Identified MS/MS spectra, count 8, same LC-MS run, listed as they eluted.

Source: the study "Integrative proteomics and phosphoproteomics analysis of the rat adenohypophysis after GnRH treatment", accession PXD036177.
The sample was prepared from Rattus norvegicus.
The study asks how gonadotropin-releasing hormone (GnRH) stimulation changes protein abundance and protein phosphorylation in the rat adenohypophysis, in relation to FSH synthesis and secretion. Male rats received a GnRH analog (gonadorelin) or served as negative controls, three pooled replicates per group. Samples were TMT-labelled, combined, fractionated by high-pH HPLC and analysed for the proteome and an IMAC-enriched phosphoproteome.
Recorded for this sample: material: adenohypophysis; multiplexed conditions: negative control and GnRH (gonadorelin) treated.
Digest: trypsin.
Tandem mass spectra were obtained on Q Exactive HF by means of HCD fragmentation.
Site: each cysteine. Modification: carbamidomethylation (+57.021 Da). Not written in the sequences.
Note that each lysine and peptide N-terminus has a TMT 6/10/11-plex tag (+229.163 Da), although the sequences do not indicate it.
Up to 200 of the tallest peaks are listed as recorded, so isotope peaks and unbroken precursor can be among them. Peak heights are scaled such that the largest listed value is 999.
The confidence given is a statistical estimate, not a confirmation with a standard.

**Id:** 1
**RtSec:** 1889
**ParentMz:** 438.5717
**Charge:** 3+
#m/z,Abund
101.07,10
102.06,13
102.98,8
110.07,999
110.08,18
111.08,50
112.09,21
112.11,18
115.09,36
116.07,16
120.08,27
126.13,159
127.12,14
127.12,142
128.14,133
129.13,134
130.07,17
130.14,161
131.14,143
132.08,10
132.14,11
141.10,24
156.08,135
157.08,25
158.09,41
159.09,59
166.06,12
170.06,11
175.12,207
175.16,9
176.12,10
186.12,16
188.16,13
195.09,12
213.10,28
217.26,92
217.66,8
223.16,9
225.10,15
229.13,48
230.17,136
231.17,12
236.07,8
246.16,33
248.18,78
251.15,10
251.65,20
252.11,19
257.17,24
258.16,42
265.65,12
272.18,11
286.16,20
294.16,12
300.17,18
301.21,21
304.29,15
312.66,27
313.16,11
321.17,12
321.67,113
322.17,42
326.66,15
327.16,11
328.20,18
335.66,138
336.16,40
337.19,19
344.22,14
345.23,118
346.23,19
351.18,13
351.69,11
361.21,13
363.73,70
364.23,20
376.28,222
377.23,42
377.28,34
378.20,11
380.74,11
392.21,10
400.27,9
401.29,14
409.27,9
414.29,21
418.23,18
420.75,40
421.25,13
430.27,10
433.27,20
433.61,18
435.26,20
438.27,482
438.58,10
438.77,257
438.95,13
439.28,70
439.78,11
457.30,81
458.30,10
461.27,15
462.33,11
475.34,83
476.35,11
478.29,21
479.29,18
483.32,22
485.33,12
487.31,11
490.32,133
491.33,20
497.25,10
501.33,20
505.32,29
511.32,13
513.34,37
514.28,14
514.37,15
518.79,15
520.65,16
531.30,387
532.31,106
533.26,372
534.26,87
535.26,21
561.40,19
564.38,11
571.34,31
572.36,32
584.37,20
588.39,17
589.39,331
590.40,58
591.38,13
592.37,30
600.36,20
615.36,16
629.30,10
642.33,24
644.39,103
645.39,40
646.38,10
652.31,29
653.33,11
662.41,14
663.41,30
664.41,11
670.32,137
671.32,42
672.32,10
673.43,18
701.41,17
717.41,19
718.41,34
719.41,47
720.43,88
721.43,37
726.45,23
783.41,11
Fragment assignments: imm H = 110.07, imm H M+1 = 111.08, imm R-NH3 = 112.09, reporter ion = 126.13, reporter ion = 127.12, reporter ion = 128.14, reporter ion = 129.13, reporter ion = 130.14, reporter ion = 131.14, reporter ion M+1 = 132.14, y1-NH3 = 158.09, imm W = 159.09, y1 = 175.12, y1 M+1 = 176.12, y2-NH3 = 229.13, cleaved tag = 230.17, cleaved tag M+1 = 231.17, y2 = 246.16, int WV-CO = 258.16, int LW-CO = 272.18, int WV = 286.16, int LW = 300.17, b4-H2O²⁺ = 326.66, b4-H2O²⁺ M+1 = 327.16, y3-NH3 = 328.20, b4²⁺ = 335.66, b4²⁺ M+1 = 336.16, y3 = 345.23, y3 M+1 = 346.23, b1 = 361.21, b5²⁺ = 392.21, b2 = 418.23, y4-NH3 = 514.28, y4 = 531.30, y4 M+1 = 532.31, b3 = 533.26, b3 M+1 = 534.26, b3 M+2 = 535.26, a4 = 642.33, y5 = 644.39, y5 M+1 = 645.39, b4-H2O = 652.31, b4 = 670.32, b4 M+1 = 671.32, b4 M+2 = 672.32, b5 = 783.41
Leading candidate: MGDHLWVAR
Confidence: high, 99%
Calculated monoisotopic mass: 1312.6913 Da
Share of listed intensity explained: 52%

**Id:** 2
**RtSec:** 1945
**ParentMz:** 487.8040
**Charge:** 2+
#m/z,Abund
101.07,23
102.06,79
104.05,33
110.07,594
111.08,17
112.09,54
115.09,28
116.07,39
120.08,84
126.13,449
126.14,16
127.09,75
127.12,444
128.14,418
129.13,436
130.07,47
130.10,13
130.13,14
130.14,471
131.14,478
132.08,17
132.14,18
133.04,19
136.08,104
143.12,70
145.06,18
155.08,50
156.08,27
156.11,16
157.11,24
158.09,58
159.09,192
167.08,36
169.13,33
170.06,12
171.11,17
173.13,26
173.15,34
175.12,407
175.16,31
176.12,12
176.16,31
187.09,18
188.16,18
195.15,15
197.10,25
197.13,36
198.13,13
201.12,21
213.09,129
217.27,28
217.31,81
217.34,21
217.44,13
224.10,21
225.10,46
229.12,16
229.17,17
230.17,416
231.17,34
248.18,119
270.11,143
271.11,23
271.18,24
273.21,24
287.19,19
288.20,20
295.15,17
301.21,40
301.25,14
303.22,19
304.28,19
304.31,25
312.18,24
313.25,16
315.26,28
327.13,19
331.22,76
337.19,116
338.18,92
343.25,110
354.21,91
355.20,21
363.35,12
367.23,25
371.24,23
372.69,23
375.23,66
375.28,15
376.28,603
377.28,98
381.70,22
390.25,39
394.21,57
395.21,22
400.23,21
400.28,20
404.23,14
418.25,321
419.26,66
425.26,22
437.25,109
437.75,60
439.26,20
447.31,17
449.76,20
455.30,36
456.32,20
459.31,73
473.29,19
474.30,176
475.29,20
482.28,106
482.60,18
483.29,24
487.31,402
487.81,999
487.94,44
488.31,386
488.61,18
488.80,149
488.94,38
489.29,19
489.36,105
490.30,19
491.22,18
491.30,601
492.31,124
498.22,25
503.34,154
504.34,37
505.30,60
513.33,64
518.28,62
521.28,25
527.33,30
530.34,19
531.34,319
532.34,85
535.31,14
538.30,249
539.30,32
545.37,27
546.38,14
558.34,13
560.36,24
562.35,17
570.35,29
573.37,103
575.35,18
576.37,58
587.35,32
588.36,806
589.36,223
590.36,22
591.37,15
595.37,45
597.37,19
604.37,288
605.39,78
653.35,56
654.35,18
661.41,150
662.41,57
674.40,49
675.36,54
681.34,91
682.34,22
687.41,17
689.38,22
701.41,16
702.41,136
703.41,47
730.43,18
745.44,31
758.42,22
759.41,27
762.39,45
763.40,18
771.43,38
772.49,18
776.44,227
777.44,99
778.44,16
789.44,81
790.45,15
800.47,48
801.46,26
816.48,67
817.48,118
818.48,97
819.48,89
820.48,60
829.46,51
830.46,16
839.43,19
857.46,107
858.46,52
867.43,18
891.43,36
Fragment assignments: imm R-NH3 = 112.09, imm F = 120.08, reporter ion = 126.13, reporter ion = 127.12, reporter ion = 128.14, reporter ion = 129.13, reporter ion = 130.14, reporter ion = 131.14, reporter ion M+1 = 132.14, y1-H2O = 157.11, y1-NH3 = 158.09, y1 = 175.12, y1 M+1 = 176.12, cleaved tag = 230.17, cleaved tag M+1 = 231.17, a1 = 273.21, b1 = 301.21, y3-NH3 = 354.21, y3 = 371.24, parent²⁺ = 487.81, parent²⁺ M+1 = 488.31, parent²⁺ M+2 = 488.80, b3 = 505.30, y5 = 527.33, a4 = 576.37, b4 = 604.37, y6 = 674.40, b5 = 701.41, a6 = 772.49, b6 = 800.47
Leading candidate: AFGVPVR
Confidence: fairly high, 90%
Calculated monoisotopic mass: 973.5912 Da
Share of listed intensity explained: 35%

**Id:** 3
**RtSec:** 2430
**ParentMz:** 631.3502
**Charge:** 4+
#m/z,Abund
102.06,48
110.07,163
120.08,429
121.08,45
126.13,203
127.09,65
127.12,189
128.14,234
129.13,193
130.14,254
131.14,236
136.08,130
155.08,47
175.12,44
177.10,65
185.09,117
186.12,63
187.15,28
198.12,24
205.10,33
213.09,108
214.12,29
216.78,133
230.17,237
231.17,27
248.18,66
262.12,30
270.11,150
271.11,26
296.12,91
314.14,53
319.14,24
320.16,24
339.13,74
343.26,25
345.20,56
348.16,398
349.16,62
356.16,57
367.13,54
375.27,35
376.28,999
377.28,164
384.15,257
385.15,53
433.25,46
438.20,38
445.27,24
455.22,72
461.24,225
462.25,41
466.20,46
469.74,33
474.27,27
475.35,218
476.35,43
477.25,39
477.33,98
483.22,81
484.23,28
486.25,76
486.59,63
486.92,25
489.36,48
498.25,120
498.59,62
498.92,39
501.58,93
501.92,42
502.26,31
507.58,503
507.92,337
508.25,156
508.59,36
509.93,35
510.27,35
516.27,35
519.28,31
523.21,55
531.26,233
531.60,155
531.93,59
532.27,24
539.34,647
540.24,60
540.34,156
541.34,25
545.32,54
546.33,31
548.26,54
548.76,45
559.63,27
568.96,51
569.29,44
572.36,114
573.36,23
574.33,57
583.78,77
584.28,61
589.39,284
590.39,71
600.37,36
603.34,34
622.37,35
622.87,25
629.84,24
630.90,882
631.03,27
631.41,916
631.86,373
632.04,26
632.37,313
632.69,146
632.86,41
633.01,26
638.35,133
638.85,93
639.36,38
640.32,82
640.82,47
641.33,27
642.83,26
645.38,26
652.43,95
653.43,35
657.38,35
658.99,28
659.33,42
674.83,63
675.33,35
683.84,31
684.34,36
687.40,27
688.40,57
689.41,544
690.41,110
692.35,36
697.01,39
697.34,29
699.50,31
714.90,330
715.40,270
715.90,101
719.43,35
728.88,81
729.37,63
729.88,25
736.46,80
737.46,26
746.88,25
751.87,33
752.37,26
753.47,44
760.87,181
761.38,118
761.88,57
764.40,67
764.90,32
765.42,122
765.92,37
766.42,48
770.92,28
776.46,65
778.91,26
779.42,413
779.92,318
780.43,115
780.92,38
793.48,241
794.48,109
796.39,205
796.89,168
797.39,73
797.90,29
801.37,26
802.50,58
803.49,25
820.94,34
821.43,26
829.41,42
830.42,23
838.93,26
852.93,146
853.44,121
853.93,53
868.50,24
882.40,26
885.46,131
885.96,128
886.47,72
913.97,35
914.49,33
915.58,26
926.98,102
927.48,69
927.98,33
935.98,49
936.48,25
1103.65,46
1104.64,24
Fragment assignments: imm E = 102.06, reporter ion = 126.13, reporter ion = 127.12, reporter ion = 128.14, reporter ion = 129.13, reporter ion = 130.14, reporter ion = 131.14, imm Y = 136.08, cleaved tag = 230.17, cleaved tag M+1 = 231.17, int PDT-H2O = 296.12, int PDT = 314.14, b1 = 345.20, y1 = 376.28, y1 M+1 = 377.28, y6-H2O²⁺ = 474.27, y2 = 539.34, y2 M+1 = 540.34, y2 M+2 = 541.34, y9-NH3²⁺ = 640.32, y9-NH3²⁺ M+1 = 640.82, y9-NH3²⁺ M+2 = 641.33, y3 = 652.43, y3 M+1 = 653.43, b10²⁺ = 657.38, b11²⁺ = 714.90, b11²⁺ M+1 = 715.40, b11²⁺ M+2 = 715.90, y4 = 753.47, b12²⁺ = 779.42, b12²⁺ M+1 = 779.92, b12²⁺ M+2 = 780.43, b12²⁺ M+3 = 780.92, b5-NH3 = 793.48, b5-NH3 M+1 = 794.48, y5 = 868.50, b14²⁺ = 885.46, b14²⁺ M+1 = 885.96, b14²⁺ M+2 = 886.47, b15-H2O²⁺ = 926.98, b15-H2O²⁺ M+1 = 927.48, b15-H2O²⁺ M+2 = 927.98, b15²⁺ = 935.98, b15²⁺ M+1 = 936.48
Leading candidate: DLVRPTITTSDEPDTLYK
Confidence: fairly high, 90%
Calculated monoisotopic mass: 2521.3681 Da
Share of listed intensity explained: 33%

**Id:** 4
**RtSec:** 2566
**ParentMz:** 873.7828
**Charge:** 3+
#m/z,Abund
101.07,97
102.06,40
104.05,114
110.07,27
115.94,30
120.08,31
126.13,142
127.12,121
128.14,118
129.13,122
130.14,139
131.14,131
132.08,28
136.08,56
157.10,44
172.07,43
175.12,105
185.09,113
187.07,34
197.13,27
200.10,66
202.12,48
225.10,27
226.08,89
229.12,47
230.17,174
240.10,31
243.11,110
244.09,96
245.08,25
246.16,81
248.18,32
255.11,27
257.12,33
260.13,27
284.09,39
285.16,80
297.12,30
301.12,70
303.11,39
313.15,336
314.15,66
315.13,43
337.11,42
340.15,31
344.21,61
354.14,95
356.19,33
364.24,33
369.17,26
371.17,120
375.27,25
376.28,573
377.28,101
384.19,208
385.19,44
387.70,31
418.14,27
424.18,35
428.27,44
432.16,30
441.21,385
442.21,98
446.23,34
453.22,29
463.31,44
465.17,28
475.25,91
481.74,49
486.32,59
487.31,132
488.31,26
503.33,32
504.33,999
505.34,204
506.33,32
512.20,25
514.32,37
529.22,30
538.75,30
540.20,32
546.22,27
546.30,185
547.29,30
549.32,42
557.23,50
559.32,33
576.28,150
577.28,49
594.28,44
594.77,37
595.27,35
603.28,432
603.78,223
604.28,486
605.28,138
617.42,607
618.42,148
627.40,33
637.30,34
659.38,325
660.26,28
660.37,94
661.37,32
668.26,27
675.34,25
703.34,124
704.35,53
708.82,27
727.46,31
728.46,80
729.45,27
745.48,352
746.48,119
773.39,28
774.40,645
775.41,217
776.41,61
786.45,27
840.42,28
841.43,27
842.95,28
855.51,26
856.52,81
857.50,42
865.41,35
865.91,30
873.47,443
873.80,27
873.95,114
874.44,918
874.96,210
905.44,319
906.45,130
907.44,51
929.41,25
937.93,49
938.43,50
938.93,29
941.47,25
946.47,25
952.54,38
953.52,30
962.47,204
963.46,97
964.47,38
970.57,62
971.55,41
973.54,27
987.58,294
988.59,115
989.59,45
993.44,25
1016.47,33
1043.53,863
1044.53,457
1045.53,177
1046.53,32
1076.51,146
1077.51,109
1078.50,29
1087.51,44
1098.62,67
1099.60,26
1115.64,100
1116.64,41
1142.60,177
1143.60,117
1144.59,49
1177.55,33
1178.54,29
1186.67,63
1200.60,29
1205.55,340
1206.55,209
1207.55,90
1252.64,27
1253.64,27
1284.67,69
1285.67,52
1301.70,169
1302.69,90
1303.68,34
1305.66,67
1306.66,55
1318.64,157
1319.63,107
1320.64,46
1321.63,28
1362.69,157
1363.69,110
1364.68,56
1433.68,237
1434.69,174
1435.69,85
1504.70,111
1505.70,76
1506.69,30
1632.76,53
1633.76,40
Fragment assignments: imm Q = 101.07, imm E = 102.06, imm M = 104.05, reporter ion = 126.13, reporter ion = 127.12, reporter ion = 128.14, reporter ion = 129.13, reporter ion = 130.14, reporter ion = 131.14, int GN = 172.07, int DA = 187.07, int AQ = 200.10, int NE-H2O = 226.08, int LD = 229.12, cleaved tag = 230.17, int QN = 243.11, int NE = 244.09, int QQ = 257.12, int GNE = 301.12, int MGN = 303.11, int DAQ = 315.13, b1 = 344.21, int QNQ = 371.17, y1 = 376.28, y1 M+1 = 377.28, int DMGN = 418.14, int MGNE = 432.16, b2 = 475.25, y2-H2O = 486.32, y2-NH3 = 487.31, y2 = 504.33, y2 M+1 = 505.34, y3 = 617.42, y3 M+1 = 618.42, b4 = 659.38, y4-NH3 = 728.46, y4 = 745.48, y4 M+1 = 746.48, b5 = 774.40, b5 M+1 = 775.41, b5 M+2 = 776.41, b6 = 905.44, b6 M+1 = 906.45, b7 = 962.47, b7 M+1 = 963.46, b7 M+2 = 964.47, y6 = 987.58, y6 M+1 = 988.59, y6 M+2 = 989.59, b8 = 1076.51, b8 M+1 = 1077.51, y7-NH3 = 1098.62, y7 = 1115.64, y7 M+1 = 1116.64, y8 = 1186.67, b9 = 1205.55, b9 M+1 = 1206.55, b9 M+2 = 1207.55, y9-NH3 = 1284.67, y9-NH3 M+1 = 1285.67, y9 = 1301.70, y9 M+1 = 1302.69, b10 = 1318.64, b10 M+1 = 1319.63, b10 M+2 = 1320.64, b12 = 1504.70, b12 M+1 = 1505.70, b13 = 1632.76, b13 M+1 = 1633.76
Leading candidate: NMALDMGNEIDAQNQQIQK
Confidence: high, 99%
Calculated monoisotopic mass: 2618.3198 Da
Share of listed intensity explained: 48%

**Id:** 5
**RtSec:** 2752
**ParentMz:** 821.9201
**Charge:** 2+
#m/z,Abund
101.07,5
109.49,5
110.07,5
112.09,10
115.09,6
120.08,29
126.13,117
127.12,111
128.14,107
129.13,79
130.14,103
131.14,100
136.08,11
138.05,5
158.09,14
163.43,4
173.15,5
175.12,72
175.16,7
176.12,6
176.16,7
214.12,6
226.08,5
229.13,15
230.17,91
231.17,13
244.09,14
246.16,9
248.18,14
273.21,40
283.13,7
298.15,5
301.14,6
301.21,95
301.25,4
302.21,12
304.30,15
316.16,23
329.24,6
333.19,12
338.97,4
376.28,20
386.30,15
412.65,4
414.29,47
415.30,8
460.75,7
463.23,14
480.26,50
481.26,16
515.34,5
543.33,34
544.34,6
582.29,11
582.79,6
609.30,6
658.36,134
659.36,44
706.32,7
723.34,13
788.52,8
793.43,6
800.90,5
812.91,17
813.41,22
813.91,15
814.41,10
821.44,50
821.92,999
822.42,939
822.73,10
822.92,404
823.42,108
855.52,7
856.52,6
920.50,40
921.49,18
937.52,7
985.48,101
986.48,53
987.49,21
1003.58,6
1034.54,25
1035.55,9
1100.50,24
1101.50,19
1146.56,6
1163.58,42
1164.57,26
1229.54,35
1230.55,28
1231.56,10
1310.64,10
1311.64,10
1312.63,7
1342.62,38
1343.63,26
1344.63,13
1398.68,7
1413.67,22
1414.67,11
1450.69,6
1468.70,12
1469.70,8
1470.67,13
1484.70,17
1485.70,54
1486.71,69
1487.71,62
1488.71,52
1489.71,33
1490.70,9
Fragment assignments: imm R-NH3 = 112.09, imm F = 120.08, reporter ion = 126.13, reporter ion = 127.12, reporter ion = 128.14, reporter ion = 129.13, reporter ion = 130.14, reporter ion = 131.14, imm Y = 136.08, y1-NH3 = 158.09, y1 = 175.12, y1 M+1 = 176.12, int VN = 214.12, int NE-H2O = 226.08, y2-NH3 = 229.13, cleaved tag = 230.17, cleaved tag M+1 = 231.17, int NE = 244.09, y2 = 246.16, a1 = 273.21, b1 = 301.21, b1 M+1 = 302.21, y3-NH3 = 316.16, y3 = 333.19, a2 = 386.30, b2 = 414.29, b2 M+1 = 415.30, y4-NH3 = 463.23, y4 = 480.26, y4 M+1 = 481.26, a3 = 515.34, b3 = 543.33, b3 M+1 = 544.34, y5 = 609.30, b4 = 658.36, b4 M+1 = 659.36, y6-NH3 = 706.32, y6 = 723.34, parent-H2O²⁺ = 812.91, parent-NH3²⁺ = 813.41, parent-NH3²⁺ M+1 = 813.91, parent-NH3²⁺ M+2 = 814.41, parent²⁺ = 821.92, parent²⁺ M+1 = 822.42, parent²⁺ M+2 = 822.92, parent²⁺ M+3 = 823.42, b6 = 920.50, y8 = 985.48, y8 M+1 = 986.48, y8 M+2 = 987.49, b7 = 1034.54, y9 = 1100.50, y9 M+1 = 1101.50, b8-NH3 = 1146.56, b8 = 1163.58, y10 = 1229.54, b9 = 1310.64, b9 M+1 = 1311.64, y11 = 1342.62, y11 M+1 = 1343.63, y11 M+2 = 1344.63
Leading candidate: AIEDYVNEFSAR
Confidence: high, 99%
Calculated monoisotopic mass: 1641.8201 Da
Share of listed intensity explained: 86%

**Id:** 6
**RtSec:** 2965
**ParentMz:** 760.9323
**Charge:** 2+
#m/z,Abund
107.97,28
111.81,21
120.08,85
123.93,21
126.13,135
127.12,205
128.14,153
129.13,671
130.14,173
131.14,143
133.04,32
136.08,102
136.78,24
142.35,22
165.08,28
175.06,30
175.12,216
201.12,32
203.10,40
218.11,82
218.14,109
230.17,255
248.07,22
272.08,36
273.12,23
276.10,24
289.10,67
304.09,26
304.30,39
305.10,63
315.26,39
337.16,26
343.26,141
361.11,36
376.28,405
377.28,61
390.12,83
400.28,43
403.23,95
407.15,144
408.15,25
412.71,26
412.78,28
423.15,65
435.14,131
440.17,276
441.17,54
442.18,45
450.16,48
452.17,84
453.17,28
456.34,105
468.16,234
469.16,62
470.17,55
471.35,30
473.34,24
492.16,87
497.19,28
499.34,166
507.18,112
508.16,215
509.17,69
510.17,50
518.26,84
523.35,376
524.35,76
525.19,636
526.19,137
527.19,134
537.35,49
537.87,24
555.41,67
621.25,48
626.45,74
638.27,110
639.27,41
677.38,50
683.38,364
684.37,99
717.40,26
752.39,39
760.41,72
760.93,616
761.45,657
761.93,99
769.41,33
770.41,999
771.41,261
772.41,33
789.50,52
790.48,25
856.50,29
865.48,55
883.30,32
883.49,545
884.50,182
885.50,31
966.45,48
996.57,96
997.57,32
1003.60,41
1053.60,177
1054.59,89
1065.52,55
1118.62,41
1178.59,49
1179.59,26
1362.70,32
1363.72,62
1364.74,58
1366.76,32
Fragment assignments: reporter ion = 126.13, reporter ion = 127.12, reporter ion = 128.14, reporter ion = 129.13, reporter ion = 130.14, reporter ion = 131.14, imm Y = 136.08, y1 = 175.12, cleaved tag = 230.17, y2-NH3 = 273.12, a1 = 315.26, b1 = 343.26, y3 = 403.23, b2 = 456.34, y4 = 518.26, b3 = 555.41, b4 = 626.45, parent²⁺ = 760.93, b5 = 789.50, y8 = 966.45, b7 = 1003.60, y9 = 1065.52, b8 = 1118.62, y10 = 1178.59, y10 M+1 = 1179.59
Leading candidate: LIVAYVDDLDR
Confidence: fairly high, 90%
Calculated monoisotopic mass: 1519.8449 Da
Share of listed intensity explained: 28%

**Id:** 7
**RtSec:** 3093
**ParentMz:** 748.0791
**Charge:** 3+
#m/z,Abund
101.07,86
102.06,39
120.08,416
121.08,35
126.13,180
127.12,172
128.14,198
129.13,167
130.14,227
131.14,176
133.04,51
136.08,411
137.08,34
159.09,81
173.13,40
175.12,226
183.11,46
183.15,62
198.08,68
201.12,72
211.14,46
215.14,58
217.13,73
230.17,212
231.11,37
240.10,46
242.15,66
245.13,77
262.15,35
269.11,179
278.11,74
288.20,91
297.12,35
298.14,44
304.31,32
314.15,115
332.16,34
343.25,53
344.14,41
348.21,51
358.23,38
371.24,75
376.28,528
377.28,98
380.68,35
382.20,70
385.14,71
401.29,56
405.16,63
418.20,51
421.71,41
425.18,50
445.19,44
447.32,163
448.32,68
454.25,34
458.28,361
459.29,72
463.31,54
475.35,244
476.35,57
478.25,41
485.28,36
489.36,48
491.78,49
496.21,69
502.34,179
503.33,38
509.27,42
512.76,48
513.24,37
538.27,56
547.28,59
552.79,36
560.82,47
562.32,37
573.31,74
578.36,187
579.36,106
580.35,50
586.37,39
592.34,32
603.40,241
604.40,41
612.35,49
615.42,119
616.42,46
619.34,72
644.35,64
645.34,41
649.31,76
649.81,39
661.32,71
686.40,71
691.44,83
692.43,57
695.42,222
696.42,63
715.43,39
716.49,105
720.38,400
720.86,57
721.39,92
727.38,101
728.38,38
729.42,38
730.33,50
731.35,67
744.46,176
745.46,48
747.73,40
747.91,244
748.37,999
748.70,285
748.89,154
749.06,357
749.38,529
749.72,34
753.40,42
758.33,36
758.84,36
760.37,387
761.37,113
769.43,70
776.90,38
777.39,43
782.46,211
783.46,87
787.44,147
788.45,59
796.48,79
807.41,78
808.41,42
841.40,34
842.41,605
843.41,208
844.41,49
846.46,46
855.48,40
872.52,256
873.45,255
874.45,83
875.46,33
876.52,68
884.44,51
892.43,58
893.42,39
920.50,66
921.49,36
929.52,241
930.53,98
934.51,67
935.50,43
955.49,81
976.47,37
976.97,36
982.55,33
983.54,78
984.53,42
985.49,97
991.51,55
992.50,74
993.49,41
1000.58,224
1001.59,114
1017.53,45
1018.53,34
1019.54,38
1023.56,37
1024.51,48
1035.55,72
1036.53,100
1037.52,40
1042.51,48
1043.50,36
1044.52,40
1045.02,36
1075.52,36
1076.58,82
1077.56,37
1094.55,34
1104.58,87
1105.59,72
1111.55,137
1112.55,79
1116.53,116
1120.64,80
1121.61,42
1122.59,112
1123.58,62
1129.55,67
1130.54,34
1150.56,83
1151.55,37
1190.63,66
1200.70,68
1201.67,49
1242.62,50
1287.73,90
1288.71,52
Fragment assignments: imm Q = 101.07, imm E = 102.06, reporter ion = 126.13, reporter ion = 127.12, reporter ion = 128.14, reporter ion = 129.13, reporter ion = 130.14, reporter ion = 131.14, y1 = 175.12, cleaved tag = 230.17, y2 = 288.20, b1 = 343.25, int DDI = 344.14, int DPGD = 385.14, y3 = 401.29, b2 = 458.28, b2 M+1 = 459.29, y8-H2O²⁺ = 491.78, y4 = 502.34, y10-NH3²⁺ = 592.34, y5 = 615.42, b5 = 727.38, y6 = 744.46, b6 = 842.41, b6 M+1 = 843.41, y7 = 872.52, b7 = 955.49, y8 = 1000.58, y8 M+1 = 1001.59, b8-H2O = 1024.51, b9-H2O = 1111.55, b9-H2O M+1 = 1112.55, parent²⁺ = 1121.61, b9 = 1129.55, y10 = 1200.70, y11 = 1287.73
Leading candidate: LDPGDDISSLQQEITILR
Confidence: high, 99%
Calculated monoisotopic mass: 2241.2055 Da
Share of listed intensity explained: 26%

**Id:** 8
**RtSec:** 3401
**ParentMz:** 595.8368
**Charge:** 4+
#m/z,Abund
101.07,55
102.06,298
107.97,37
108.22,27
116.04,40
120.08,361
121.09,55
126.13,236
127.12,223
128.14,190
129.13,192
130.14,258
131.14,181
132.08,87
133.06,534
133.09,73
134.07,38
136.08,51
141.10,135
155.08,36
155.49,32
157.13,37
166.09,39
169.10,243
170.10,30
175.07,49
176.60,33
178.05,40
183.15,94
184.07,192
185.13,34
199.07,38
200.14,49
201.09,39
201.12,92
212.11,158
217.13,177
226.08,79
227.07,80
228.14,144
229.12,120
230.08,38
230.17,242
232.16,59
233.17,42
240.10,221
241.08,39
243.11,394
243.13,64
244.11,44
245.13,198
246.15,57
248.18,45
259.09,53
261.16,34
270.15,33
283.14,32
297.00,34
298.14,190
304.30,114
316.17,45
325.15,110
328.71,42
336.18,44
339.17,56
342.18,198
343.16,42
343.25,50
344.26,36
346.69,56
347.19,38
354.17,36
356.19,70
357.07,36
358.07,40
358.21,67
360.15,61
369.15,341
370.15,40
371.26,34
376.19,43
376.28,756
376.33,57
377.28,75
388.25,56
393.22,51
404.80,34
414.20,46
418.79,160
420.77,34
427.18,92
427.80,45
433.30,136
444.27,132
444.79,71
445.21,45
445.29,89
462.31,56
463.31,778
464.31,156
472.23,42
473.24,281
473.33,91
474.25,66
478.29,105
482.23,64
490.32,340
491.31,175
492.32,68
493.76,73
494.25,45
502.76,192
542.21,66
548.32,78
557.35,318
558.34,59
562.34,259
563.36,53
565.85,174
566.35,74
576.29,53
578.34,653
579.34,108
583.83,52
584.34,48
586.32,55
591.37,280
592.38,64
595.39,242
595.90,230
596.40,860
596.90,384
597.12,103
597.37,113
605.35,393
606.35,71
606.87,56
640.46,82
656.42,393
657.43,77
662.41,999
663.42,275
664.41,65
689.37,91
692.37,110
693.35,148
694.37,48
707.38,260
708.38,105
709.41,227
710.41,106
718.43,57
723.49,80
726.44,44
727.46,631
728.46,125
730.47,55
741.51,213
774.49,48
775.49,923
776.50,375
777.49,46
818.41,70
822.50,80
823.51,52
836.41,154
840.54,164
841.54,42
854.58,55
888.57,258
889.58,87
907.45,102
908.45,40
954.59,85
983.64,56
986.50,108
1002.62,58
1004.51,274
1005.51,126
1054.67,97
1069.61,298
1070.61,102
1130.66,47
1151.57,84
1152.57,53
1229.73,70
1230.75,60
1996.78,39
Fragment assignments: imm Q = 101.07, imm E = 102.06, imm F = 120.08, imm F M+1 = 121.09, reporter ion = 126.13, reporter ion = 127.12, reporter ion = 128.14, reporter ion = 129.13, reporter ion = 130.14, reporter ion = 131.14, cleaved tag = 230.17, y2²⁺ = 232.16, int PAE = 298.14, int FPA = 316.17, int NQV = 342.18, int INQ = 356.19, y1 = 376.28, y1 M+1 = 377.28, int PAEE = 427.18, int FPAE = 445.21, y2-H2O = 445.29, y2 = 463.31, y2 M+1 = 464.31, b2 = 478.29, y7-H2O²⁺ = 493.76, y7-H2O²⁺ M+1 = 494.25, y7²⁺ = 502.76, int PAEED = 542.21, y8²⁺ = 576.29, y3 = 578.34, y3 M+1 = 579.34, b3 = 591.37, b3 M+1 = 592.38, b4 = 662.41, b4 M+1 = 663.42, y4-H2O = 689.37, y4 = 707.38, y4 M+1 = 708.38, b5 = 775.49, b5 M+1 = 776.50, y5-H2O = 818.41, y5 = 836.41, b6 = 888.57, b6 M+1 = 889.58, y6 = 907.45, y6 M+1 = 908.45, y7-H2O = 986.50, b7 = 1002.62, y7 = 1004.51, y7 M+1 = 1005.51, y8 = 1151.57, y8 M+1 = 1152.57, b9 = 1229.73
Leading candidate: TFLALINQVFPAEEDSK
Confidence: high, 99%
Calculated monoisotopic mass: 2379.3092 Da
Share of listed intensity explained: 43%